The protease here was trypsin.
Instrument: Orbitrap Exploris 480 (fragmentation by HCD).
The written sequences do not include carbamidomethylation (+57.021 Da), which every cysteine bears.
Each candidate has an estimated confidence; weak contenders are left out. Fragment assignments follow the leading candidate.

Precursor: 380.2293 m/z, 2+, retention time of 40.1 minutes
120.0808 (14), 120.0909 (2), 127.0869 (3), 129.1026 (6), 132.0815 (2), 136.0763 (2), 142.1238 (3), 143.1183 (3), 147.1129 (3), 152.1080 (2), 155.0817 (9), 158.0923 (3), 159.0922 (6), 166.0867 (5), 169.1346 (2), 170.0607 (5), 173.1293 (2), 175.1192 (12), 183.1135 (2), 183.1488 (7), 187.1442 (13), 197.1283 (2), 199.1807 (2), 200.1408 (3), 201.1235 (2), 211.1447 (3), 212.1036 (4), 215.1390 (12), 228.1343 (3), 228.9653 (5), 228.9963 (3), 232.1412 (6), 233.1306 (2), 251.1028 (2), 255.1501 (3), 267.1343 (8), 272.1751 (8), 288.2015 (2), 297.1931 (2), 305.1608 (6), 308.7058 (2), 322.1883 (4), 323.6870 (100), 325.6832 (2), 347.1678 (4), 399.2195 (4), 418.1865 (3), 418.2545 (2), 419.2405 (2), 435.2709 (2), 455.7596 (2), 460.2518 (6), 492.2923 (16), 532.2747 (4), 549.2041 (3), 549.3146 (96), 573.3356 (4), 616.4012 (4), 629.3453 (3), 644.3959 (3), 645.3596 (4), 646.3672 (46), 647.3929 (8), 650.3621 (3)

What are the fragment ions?
120.0808 [imm. F], 127.0869 [internal PG-28], 155.0817 [internal PG], 158.0923 [y1-17], 175.1192 [y1], 183.1488 [a2], 211.1447 [b2], 212.1036 [internal PGG], 228.1343 [internal GGL], 305.1608 [y2-17], 322.1883 [y2], 323.6870 [y6(2+)], 435.2709 [y3], 492.2923 [y4], 549.3146 [y5], 629.3453 [y6-17], 646.3672 [y6]

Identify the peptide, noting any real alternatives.
LPGGLFR [confident]

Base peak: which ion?
The peak at m/z 323.6870 is assigned to y6(2+), which represents the last 6 residues (PGGLFR), charge 2+.